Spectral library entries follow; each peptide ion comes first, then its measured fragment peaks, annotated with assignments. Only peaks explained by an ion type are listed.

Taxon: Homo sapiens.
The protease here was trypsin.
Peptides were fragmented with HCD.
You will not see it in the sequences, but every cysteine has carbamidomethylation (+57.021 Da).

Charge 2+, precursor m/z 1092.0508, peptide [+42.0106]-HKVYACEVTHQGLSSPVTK
110.072: 44.09% (imm(H))
129.103: 30.76% (y1-H2O)
147.113: 6.16% (y1)
152.082: 50.88% (a1)
169.134: 7.80% (PV-CO internal)
180.077: 100.00% (b1)
197.129: 7.38% (PV internal)
230.151: 7.35% (y2-H2O)
248.161: 28.49% (y2)
266.125: 3.44% (HQ internal)
290.162: 13.89% (b2-H2O)
298.177: 7.15% (PVT internal)
308.172: 42.99% (b2)
347.228: 3.37% (y3)
389.230: 18.29% (b3-H2O)
407.241: 72.12% (b3)
426.273: 5.02% (y4-H2O)
444.283: 50.63% (y4)
531.316: 13.72% (y5)
570.306: 17.00% (b4)
618.348: 15.75% (y6)
641.342: 13.94% (b5)
718.331: 4.32% (b12-NH3++)
731.429: 4.49% (y7)
788.454: 19.78% (y8)
801.377: 5.55% (b6)
870.411: 3.17% (b15++)
888.934: 3.60% (y16++)
899.488: 7.86% (y9-NH3)
916.511: 10.75% (y9)
930.414: 8.15% (b7)
938.463: 3.34% (y17++)
968.476: 4.85% (b17++)
1002.513: 7.83% (y18++)
1029.484: 9.92% (b8)
1053.572: 14.31% (y10)
1083.044: 6.06% (p-H2O++)
1083.547: 10.28% (p-NH3++)
1130.525: 4.79% (b9)
1154.622: 14.05% (y11)
1253.698: 6.61% (y12)
1267.592: 7.28% (b10)
1382.733: 4.25% (y13)
1395.657: 7.64% (b11)
1542.764: 7.92% (y14)
1565.757: 3.95% (b13)
1613.799: 11.34% (y15)
1776.863: 12.87% (y16)
Confidence: confident

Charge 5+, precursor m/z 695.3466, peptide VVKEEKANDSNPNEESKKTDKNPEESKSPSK
129.102: 63.82% (y1-H2O)
130.087: 4.84% (y1-NH3)
147.113: 8.65% (y1)
171.149: 100.00% (a2)
199.109: 5.43% (PE-CO internal)
199.144: 22.09% (b2)
212.103: 11.72% (NP internal)
216.135: 9.45% (y2-H2O)
227.103: 6.17% (PE internal)
228.171: 5.15% (VK internal)
234.146: 5.49% (y2)
331.198: 25.29% (y3)
341.146: 8.92% (PNE internal)
418.229: 17.03% (y4)
456.280: 5.04% (b4)
485.747: 7.23% (y9-H2O++)
494.751: 45.75% (y9++)
515.280: 5.39% (KEEK internal)
546.322: 4.90% (y5)
551.774: 6.74% (y10++)
568.304: 5.81% (y15+++)
585.321: 4.97% (b5)
607.801: 5.60% (b11++)
608.302: 6.34% (b11++ isotope)
633.357: 17.61% (y6)
658.299: 5.65% (PEESKS internal)
723.851: 5.32% (y13++)
744.382: 5.44% (y7-H2O)
748.358: 5.09% (b20+++)
753.708: 19.68% (y20+++)
762.399: 27.22% (y7)
787.904: 11.56% (y14++)
791.721: 4.69% (y21+++)
891.446: 8.99% (y8)
988.495: 39.79% (y9)
Confidence: confident